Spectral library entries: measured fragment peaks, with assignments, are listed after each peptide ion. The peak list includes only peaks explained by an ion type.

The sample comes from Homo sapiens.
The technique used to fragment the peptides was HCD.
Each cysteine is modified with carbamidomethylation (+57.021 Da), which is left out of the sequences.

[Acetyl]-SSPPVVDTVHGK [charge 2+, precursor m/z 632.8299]
102.055 : 14 = a1
110.071 : 13 = immonium H
129.102 : 9 = y1-H2O
130.086 : 7 = y1-NH3
147.112 : 10 = y1
157.097 : 9 = int(SP-CO)
169.133 : 8 = int(PV-CO)
185.091 : 7 = int(SP)
189.087 : 39 = a2
197.128 : 6 = int(PV)
199.071 : 71 = b2-H2O
204.134 : 24 = y2
217.081 : 24 = b2
294.182 : 6 = int(PPV)
296.124 : 11 = b3-H2O
341.193 : 26 = y3
393.249 : 5 = int(PPVV)
440.265 : 6 = y4
524.791 : 24 = y10 2+
541.315 : 11 = y5
609.333 : 5 = b6
656.335 : 15 = y6
755.401 : 28 = y7
854.477 : 13 = y8
951.525 : 100 = y9
1048.576 : 78 = y10
Estimated probability: 0.99